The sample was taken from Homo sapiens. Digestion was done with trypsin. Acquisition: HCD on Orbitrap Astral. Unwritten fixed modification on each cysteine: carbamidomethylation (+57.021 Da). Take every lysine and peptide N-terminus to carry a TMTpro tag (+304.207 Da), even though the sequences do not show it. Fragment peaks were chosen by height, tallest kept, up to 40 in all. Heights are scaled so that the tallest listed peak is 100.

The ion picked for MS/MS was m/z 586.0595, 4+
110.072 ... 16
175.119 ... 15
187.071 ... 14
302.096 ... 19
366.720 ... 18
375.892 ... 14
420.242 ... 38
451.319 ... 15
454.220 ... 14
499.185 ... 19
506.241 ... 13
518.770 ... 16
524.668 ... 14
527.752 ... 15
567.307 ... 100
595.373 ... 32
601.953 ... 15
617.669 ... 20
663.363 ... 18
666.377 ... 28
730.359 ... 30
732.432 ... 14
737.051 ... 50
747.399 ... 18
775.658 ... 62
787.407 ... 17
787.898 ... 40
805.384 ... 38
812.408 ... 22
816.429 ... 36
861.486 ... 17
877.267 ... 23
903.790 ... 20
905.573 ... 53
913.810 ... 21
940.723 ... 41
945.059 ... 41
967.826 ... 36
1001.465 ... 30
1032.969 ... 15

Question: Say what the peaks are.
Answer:
y1 +K	451.319
y3 +SG	595.373
y4 +H	732.432
y4(2+)	366.720
y5 +E	861.486
y12(2+)	787.898
b1 +D	420.242
b2 +F	567.307
b3 +V	666.377
int. DAD	302.096
immonium H	110.072

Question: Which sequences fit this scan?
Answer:
  DFVTDADAEVLEHSGK (confidence 99%)

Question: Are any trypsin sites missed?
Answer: Missed cleavages: none.